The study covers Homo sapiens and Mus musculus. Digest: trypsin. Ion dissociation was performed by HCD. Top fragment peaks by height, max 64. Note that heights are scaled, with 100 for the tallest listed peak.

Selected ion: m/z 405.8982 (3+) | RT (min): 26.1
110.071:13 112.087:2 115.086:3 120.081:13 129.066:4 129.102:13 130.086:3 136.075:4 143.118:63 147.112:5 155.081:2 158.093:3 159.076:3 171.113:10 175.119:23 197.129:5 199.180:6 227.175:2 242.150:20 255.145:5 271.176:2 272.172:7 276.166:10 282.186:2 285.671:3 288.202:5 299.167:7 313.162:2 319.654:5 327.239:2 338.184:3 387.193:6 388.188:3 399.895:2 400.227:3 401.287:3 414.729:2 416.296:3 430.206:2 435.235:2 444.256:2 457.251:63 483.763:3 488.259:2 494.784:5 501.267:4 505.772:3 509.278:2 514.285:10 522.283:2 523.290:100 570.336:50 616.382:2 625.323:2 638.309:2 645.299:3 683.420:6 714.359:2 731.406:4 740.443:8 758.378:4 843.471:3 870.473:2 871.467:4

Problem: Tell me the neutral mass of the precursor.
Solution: M = (m/z − 1.00728) × 3 = 1214.673 Da.

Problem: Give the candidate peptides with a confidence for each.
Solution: {"GLGTRDNTLIR": "firm"}

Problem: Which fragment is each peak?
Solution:
* 523.290 = y9++
* 143.118 = a2+
* 175.119 = y1+
* 514.285 = y9-H2O++
* 171.113 = b2+
* 199.180 = LI-CO internal
* 288.202 = y2+
* 494.784 = y8++
* 731.406 = y6+
* 158.093 = y1-NH3+
* 400.227 = prec-NH3+++
* 401.287 = y3+
* 159.076 = GT internal
* 616.382 = y5+
* 227.175 = LI internal
* 870.473 = y7-NH3+
* 112.087 = immonium R-NH3
* 399.895 = prec-H2O+++
* 714.359 = b7+
* 444.256 = y7++
* 430.206 = GTRD internal
* 271.176 = y2-NH3+